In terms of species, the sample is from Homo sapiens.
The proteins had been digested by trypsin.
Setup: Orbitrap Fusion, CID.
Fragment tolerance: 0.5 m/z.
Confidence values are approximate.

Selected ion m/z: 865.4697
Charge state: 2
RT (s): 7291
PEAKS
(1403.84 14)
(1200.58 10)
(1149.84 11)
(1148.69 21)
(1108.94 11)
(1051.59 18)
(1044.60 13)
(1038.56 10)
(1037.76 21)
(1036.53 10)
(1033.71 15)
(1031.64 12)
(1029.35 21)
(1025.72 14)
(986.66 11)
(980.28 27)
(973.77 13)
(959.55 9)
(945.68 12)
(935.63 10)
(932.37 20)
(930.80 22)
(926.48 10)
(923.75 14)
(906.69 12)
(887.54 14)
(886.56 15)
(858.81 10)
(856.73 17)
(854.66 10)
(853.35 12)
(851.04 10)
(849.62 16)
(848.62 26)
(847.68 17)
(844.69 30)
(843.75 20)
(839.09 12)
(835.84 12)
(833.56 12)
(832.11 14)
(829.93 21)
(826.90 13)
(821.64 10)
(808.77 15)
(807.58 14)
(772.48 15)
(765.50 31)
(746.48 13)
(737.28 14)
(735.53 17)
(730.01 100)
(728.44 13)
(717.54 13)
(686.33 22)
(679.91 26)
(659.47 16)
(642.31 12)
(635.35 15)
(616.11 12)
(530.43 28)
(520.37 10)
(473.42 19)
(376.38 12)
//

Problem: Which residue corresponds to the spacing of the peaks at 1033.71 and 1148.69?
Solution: The match is aspartate (D): gap 114.98, residue mass 115.03.

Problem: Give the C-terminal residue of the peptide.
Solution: K, that is, lysine.

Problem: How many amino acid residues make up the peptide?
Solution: It has 14 residues.

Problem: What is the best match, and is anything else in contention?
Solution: ISAPNVDFNLEGPK[TMT6plex]
Conf.: 99%

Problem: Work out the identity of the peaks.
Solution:
376.38 y1
473.42 y2
530.43 y3
659.47 y4
772.48 y5
886.56 y6
1033.71 y7
1148.69 y8
730.01 y11^2+
765.50 y12^2+
1200.58 b11
856.73 p-H2O^2+
1149.84 y8 isotope

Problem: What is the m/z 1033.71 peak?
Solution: m/z 1033.71 is assigned as y7, that is, the last 7 residues (FNLEGPK), charge 1+.